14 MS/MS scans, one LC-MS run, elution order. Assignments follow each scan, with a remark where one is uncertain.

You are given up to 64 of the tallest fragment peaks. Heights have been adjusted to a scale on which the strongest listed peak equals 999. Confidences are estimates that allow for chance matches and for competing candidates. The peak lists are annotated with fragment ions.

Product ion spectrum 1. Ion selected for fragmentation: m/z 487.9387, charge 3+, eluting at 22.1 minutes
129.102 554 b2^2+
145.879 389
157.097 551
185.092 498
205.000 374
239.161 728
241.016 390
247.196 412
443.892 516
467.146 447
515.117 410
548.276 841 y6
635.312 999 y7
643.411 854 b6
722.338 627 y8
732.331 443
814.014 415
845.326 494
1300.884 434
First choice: KKTTALPSSGSAASR, probability 90%
Mods: none
Precursor neutral mass: 1460.794 Da

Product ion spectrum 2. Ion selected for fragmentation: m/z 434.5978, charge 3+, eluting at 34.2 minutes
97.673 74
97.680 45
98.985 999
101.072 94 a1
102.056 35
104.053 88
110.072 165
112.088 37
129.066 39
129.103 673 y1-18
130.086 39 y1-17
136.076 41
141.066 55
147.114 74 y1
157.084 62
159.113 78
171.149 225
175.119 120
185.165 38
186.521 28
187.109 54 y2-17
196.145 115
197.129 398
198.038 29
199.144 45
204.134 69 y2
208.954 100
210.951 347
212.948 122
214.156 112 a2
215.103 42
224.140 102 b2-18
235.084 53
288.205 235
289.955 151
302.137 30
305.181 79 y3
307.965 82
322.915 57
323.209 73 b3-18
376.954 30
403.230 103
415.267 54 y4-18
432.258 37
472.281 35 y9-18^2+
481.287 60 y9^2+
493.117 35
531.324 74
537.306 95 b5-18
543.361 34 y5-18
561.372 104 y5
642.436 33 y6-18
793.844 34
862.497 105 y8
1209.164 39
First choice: QLVVDSVKKTGK, probability 99%
Mods: none
Precursor neutral mass: 1300.772 Da

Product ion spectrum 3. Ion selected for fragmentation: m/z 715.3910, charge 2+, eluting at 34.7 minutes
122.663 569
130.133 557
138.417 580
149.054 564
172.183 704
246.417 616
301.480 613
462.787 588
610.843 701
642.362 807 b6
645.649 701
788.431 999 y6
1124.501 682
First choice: VRVTADVEEQKR, probability 60%
Precursor neutral mass: 1428.767 Da

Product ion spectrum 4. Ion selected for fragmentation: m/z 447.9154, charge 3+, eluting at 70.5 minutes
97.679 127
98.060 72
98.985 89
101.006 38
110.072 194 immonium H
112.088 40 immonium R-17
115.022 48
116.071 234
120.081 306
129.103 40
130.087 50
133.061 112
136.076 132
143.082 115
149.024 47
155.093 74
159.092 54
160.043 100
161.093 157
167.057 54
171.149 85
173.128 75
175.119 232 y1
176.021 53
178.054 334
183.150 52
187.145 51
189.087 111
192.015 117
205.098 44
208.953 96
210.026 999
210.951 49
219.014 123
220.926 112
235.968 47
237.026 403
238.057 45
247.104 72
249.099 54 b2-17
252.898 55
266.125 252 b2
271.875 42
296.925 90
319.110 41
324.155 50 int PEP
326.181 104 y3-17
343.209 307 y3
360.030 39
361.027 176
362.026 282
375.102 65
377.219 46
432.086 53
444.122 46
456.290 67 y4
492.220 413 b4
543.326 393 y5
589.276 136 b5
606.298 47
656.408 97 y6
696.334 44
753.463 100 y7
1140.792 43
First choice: HQPEPPLSLPAR, probability 99%
Mods: none
Precursor neutral mass: 1340.724 Da

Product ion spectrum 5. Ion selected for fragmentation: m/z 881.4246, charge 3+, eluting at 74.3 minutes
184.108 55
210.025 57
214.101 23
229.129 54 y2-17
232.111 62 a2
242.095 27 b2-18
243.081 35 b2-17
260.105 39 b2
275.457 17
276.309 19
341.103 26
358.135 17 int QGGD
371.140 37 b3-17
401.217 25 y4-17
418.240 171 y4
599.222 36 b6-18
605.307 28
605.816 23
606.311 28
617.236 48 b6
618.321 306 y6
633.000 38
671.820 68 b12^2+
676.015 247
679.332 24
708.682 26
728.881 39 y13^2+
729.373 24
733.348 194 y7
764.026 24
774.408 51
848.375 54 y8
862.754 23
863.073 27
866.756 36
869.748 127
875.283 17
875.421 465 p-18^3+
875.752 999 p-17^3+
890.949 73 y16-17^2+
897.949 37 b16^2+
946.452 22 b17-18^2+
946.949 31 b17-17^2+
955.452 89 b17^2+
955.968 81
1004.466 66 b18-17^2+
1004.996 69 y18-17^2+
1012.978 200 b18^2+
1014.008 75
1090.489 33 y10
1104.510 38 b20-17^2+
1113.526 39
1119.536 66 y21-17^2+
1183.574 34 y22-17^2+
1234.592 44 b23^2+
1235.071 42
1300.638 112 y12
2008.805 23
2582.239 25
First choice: QMQGGDEVGQRRPLLEDDAETAAR, probability 90%
Mods: none
Precursor neutral mass: 2641.252 Da

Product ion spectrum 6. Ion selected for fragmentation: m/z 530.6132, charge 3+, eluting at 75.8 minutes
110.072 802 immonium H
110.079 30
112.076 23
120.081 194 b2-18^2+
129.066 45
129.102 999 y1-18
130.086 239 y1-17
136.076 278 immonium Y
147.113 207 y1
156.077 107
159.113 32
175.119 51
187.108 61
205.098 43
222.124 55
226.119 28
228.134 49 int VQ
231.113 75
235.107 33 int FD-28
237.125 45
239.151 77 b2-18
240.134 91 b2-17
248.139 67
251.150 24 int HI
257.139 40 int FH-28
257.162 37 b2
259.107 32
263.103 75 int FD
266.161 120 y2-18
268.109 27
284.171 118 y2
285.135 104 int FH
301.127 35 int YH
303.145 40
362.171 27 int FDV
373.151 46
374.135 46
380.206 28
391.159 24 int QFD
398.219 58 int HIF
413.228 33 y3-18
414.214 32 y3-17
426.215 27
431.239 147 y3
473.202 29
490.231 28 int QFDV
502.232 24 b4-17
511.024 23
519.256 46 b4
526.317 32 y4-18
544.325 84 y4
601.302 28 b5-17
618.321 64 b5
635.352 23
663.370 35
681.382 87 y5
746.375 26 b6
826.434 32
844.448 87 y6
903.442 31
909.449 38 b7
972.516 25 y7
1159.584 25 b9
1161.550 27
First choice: KQFDVQYHIFHK, probability 99%
Mods: none
Precursor neutral mass: 1588.818 Da

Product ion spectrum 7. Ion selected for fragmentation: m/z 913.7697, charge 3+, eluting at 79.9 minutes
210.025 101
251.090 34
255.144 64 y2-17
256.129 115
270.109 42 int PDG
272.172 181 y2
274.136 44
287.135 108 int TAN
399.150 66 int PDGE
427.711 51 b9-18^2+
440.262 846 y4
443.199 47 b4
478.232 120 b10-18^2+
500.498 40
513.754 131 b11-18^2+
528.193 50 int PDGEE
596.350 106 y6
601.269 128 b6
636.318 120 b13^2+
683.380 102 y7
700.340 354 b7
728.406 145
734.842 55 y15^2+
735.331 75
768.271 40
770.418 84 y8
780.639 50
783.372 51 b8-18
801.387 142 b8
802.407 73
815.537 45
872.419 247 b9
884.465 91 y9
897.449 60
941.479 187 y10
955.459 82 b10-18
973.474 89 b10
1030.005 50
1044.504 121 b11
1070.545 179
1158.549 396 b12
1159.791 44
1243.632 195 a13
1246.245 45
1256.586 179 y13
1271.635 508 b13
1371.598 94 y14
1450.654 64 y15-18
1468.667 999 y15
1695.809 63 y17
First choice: RGNDSAVTATANLPDGEEGNSSGVPAPR, probability 99%
Mods: none
Precursor neutral mass: 2738.287 Da

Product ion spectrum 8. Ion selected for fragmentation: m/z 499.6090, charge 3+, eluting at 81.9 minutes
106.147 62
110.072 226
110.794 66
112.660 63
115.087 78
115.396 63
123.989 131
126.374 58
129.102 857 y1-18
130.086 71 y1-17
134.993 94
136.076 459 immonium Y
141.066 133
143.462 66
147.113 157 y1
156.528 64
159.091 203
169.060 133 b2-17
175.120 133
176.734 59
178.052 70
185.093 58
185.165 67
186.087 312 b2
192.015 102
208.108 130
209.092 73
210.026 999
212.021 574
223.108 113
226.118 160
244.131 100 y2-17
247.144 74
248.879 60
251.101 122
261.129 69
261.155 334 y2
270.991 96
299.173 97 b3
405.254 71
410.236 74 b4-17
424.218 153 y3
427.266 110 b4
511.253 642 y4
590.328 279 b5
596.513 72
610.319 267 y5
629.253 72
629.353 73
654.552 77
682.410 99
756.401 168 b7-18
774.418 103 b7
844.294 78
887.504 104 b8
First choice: ANLKYPSLVSYNK, probability 99%
Mods: none
Precursor neutral mass: 1495.805 Da

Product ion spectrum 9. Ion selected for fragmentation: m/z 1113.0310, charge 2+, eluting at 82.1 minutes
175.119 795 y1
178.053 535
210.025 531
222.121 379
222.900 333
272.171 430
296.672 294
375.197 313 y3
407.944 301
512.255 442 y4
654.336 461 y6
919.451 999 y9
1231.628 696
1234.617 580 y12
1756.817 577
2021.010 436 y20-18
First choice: GESPVGSYDVTTLGAHAAHAER, probability 90%
Mods: none
Precursor neutral mass: 2224.047 Da

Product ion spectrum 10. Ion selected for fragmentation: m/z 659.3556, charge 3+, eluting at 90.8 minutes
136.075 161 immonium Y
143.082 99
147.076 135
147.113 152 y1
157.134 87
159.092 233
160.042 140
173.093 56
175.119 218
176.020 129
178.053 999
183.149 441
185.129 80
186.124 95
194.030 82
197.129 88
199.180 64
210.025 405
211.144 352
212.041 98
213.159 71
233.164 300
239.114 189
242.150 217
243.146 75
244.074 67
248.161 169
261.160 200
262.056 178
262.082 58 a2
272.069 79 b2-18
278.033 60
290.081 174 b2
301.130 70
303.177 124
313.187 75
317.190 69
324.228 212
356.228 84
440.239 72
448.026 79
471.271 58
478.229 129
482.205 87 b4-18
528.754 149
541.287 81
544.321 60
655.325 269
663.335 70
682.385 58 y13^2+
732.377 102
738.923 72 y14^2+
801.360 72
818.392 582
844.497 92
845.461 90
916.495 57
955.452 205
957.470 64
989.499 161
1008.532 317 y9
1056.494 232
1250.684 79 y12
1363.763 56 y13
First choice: EC(cam)PIIIGGKPYTSSNVIK, probability 90%
Mods: carbamidomethylation on C2
Precursor neutral mass: 1975.045 Da

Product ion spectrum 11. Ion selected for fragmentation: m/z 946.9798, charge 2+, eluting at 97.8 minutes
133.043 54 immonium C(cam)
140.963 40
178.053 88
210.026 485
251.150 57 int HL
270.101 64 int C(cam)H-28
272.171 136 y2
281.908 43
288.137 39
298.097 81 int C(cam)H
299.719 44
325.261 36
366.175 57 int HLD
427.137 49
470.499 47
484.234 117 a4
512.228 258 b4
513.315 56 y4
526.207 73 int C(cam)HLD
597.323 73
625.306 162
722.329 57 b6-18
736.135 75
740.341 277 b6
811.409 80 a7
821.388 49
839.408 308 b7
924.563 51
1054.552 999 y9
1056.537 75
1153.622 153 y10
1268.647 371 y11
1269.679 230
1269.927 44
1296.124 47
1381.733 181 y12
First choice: LTC(cam)HLDVPSEVELQPR, probability 90%
Mods: carbamidomethylation on C3
Precursor neutral mass: 1891.945 Da

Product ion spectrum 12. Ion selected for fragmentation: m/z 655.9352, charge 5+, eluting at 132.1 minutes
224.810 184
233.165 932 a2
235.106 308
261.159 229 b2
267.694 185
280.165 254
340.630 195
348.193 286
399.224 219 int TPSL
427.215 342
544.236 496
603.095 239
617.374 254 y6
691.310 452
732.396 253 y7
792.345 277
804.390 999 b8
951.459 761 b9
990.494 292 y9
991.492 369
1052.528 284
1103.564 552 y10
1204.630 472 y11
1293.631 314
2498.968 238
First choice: FIKGADDGFTPSLEELTHLTLEEDGRSGLK, probability 90%
Mods: none
Precursor neutral mass: 3274.640 Da

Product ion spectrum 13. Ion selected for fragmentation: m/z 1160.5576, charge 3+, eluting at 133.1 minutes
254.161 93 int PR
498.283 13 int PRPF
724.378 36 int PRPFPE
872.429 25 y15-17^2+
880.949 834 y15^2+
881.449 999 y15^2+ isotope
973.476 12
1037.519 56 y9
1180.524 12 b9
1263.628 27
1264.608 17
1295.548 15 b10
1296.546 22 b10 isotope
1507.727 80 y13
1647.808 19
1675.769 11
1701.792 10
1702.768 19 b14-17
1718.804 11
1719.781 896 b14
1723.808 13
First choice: GWSTWEYNRDVIPDPRPFPEPAVNNYFGR, probability 60%
Precursor neutral mass: 3478.651 Da

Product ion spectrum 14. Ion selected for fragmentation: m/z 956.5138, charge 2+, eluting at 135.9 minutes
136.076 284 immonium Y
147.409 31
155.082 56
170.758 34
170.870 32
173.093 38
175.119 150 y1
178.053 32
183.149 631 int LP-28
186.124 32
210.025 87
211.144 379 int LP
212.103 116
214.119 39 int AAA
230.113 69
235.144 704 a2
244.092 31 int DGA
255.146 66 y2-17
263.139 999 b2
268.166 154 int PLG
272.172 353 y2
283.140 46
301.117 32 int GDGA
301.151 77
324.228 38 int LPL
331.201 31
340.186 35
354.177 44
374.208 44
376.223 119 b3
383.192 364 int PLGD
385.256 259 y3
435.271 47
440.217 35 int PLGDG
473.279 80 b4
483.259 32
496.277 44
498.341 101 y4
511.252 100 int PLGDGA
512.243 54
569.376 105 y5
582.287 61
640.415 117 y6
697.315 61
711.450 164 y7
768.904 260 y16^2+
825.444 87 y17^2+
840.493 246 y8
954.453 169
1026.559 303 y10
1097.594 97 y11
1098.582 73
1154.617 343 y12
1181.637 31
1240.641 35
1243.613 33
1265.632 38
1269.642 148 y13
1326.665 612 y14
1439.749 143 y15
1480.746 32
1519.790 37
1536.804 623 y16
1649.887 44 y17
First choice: YVLPLGDGAADEAAALLPR, probability 99%
Mods: none
Precursor neutral mass: 1911.013 Da
Probable second peptide in the scan: ATGAATEAPLEGDMAGKDLIPFC(cam)DFLR/3 at m/z 956.13, with 173.093 (b2); 230.113 (b3); 301.151 (b4); 435.271 (y3); 954.453 (y7)

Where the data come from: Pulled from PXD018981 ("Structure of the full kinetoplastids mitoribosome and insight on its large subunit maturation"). Organisms in this study: Leishmania tarentolae and Trypanosoma cruzi cruzi. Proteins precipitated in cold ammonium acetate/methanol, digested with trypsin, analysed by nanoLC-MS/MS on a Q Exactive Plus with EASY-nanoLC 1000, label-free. Digestion protease: trypsin. The peptide ions were fragmented by HCD.